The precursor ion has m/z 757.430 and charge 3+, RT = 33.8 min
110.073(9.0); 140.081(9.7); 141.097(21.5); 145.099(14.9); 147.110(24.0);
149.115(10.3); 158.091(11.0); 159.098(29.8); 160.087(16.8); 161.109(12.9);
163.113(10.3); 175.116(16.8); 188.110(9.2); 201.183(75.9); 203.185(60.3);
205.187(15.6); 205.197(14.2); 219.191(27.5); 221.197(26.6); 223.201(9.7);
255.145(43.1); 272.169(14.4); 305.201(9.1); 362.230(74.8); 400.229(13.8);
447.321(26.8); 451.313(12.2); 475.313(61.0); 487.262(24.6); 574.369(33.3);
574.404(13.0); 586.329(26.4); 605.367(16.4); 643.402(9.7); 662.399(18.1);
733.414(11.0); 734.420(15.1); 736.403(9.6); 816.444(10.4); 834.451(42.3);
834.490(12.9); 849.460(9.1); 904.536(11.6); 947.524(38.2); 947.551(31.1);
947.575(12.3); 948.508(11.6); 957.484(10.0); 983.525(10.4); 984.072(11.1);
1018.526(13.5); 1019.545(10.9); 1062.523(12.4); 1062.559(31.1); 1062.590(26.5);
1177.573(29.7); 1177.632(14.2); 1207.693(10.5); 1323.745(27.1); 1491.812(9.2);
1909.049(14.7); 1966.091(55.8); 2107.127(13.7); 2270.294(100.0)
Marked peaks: 175.116: y1+, 272.169: y2+, 400.229: y4+, 487.262: y5+, 586.329: y6+, 834.451: y8+, 947.524: y9+, 1062.559: y10+, 1177.573: y11+, 1909.049: y15+, 362.230: b1+, 475.313: b2+, 1323.745: b7+, 662.399: b7++, 158.091: y1-NH3+, 255.145: y2-NH3+, 816.444: y8-H2O+, 643.402: b4-H2O+, 834.490: b10-NH3++, 447.321: a2+
Leading candidate: (itraq8)-GIVSK(itraq8)DDITFVSGAPR (prob. 99%)
Intensity explained: 38%
Backbone bonds with an ion: 11 of 15
Taxon: Mus musculus

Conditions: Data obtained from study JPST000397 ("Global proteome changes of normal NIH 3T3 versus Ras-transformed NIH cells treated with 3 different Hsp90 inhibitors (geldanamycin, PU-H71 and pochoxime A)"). The sample was taken from Mus musculus. Experimental condition: material: cultured fibroblast cells; time: 24 h treatment; medium: DMEM with 10% fetal bovine serum; mixed in run: normal NIH-3T3 and Ras-transformed NIH-3T3 cells treated with vehicle (DMSO), geldanamycin, PU-H71 or pochoxime A. For digestion, trypsin was used. The instrument was TripleTOF 5600.